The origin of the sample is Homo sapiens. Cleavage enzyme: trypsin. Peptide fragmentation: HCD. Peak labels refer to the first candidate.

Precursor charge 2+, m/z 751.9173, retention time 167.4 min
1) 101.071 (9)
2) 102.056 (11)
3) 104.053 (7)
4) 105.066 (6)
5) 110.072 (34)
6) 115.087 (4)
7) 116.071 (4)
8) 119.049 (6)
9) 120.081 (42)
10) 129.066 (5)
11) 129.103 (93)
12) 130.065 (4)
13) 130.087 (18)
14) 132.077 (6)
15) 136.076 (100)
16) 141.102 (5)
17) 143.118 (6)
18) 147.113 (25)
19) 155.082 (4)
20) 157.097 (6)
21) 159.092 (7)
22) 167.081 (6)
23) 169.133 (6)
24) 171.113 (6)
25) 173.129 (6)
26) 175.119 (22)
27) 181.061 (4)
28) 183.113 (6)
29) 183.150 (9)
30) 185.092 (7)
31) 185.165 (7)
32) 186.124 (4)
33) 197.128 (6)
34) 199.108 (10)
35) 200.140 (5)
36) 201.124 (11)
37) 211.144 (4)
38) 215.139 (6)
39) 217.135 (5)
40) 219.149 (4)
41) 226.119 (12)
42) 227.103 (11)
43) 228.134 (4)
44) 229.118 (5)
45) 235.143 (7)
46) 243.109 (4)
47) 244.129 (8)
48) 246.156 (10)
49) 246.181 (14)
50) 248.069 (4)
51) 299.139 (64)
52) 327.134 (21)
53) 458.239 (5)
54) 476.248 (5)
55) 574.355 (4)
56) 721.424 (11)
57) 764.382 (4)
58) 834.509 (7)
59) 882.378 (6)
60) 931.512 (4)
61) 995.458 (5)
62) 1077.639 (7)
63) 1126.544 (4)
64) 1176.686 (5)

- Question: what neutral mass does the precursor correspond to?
  1501.820 Da, the result of (m/z minus 1.00728) times 2.

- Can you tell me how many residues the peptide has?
  Residues: 12.

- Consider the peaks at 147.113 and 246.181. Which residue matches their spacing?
  They sit 99.068 apart, and that matches valine (V) (residue mass 99.068).

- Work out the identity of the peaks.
  147.113 y1, 246.181 y2, 574.355 y5, 721.424 y6, 834.509 y7, 1077.639 y9, 327.134 b2, 129.103 y1-H2O, 130.087 y1-NH3, 299.139 a2, 197.128 int. TI-H2O, 215.139 int. TI, 244.129 int. DK, 476.248 int. LFNT, 120.081 imm(F), 136.076 imm(Y)

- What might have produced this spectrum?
  YYVDKLFNTIVK - very high

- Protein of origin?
  Ras GTPase-activating protein 2 (RASA2, Q15283), residues 458 to 469.

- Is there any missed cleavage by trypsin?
  Yes, 1; the enzyme did not cut after K5.